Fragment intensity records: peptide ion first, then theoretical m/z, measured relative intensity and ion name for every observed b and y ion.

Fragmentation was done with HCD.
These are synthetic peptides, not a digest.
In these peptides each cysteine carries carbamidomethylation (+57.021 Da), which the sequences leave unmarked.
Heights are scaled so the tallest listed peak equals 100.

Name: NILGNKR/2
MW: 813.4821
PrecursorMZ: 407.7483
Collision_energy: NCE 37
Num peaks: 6
175.119 47 y1
228.134 13 b2
294.185 11 y5++
417.257 4 y3
474.278 49 y4
587.362 100 y5

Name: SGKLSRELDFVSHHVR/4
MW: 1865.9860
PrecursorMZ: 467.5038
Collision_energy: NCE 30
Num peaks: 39
145.061 7 b2
175.119 18 y1
206.127 36 y3++
273.156 4 b3
274.187 19 y2
274.656 21 y4++
315.190 4 b6++
318.172 19 y5++
329.514 1 b9+++
367.706 7 y6++
379.711 5 b7++
386.240 7 b4
411.246 67 y3
436.253 3 b8++
441.241 29 y7++
465.581 2 y11+++
486.256 4 b13+++
493.767 31 b9++
494.592 37 y12+++
498.754 9 y8++
531.943 5 b14+++
532.286 100 y13+++
548.305 21 y4
555.296 2 y9++
567.301 22 b10++
574.985 26 y14+++
593.992 26 y15+++
616.835 6 b11++
619.817 3 y10++
635.337 35 y5
660.351 9 b12++
728.881 4 b13++
734.406 4 y6
741.384 3 y12++
797.926 3 y13++
986.527 3 b9
1133.595 4 b10
1232.663 2 b11
1319.695 2 b12

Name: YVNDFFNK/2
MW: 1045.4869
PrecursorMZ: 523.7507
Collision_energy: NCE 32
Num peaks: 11
147.113 8 y1
261.156 38 y2
263.139 32 b2
392.685 1 y6++
408.224 28 y3
442.219 1 y7++
492.209 2 b4
555.293 31 y4
670.320 20 y5
784.362 100 y6
883.431 24 y7